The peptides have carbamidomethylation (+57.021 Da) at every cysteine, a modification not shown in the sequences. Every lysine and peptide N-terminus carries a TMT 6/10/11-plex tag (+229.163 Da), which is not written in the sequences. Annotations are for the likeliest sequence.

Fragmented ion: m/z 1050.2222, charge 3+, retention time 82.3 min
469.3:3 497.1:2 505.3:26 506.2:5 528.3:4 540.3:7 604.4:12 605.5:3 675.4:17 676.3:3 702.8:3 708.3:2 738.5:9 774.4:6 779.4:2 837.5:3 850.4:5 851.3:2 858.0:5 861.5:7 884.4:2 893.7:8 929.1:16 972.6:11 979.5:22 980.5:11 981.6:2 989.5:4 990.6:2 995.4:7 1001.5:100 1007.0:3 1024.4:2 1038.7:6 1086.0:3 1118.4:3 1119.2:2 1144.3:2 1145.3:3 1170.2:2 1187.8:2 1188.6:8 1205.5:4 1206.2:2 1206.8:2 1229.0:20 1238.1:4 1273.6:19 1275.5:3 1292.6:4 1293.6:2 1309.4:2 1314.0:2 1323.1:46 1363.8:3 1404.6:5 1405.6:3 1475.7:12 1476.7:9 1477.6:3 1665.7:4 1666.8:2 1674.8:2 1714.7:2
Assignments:
505.3	y2 +KE
604.4	y3 +V
675.4	y4 +A
774.4	y5 +V
861.5	y6 +S
989.5	y7 +Q
1118.4	y8 +E
1205.5	y9 +S
1292.6	y10 +S
1363.8	y11 +A
837.5	y15(2+)
1086.0	y20(2+)
469.3	b3 +APA
540.3	b4 +A
708.3	b6 +PA
779.4	b7 +A
850.4	b8 +A
979.5	b9 +E
1404.6	b13
1475.7	b14 +A
738.5	b14(2+)
1714.7	b17 +PAA
858.0	b17(2+)
929.1	b19(2+) +AA
972.6	b20(2+) +S
1273.6	b26(2+)
1323.1	b27(2+) +V
1001.5	b28(3+) +K
1007.0	b21-H2O(2+)
1229.0	b25-H2O(2+) or b25-NH3(2+)
506.2	y2 iso1
605.5	y3 iso1
676.3	y4 iso1
851.3	b8 iso1
980.5	b9 iso1
990.6	y7 iso1
1293.6	y10 iso1
1405.6	b13 iso1
1476.7	b14 iso1
Possible sequences:
  APAAPAAAEPQAEAPAAAASSEQSVAVKE - high
Modifications: only the fixed ones; Formula: C130[13C]8H224N34[15N]2O47; Theoretical neutral mass: 3147.6454 Da; Explained intensity: 84%; From protein: Brain acid soluble protein 1 (Basp1, Q91XV3); Location: 198-226; Order taken from the database: A1-A3, P5-A6, P10-E13, P15-A17

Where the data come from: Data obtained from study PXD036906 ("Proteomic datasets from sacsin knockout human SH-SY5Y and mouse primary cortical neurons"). The sample was obtained from Mus musculus. The protease here was trypsin. These are CID spectra. Fragments were measured at unit resolution, so match them within 0.5 m/z.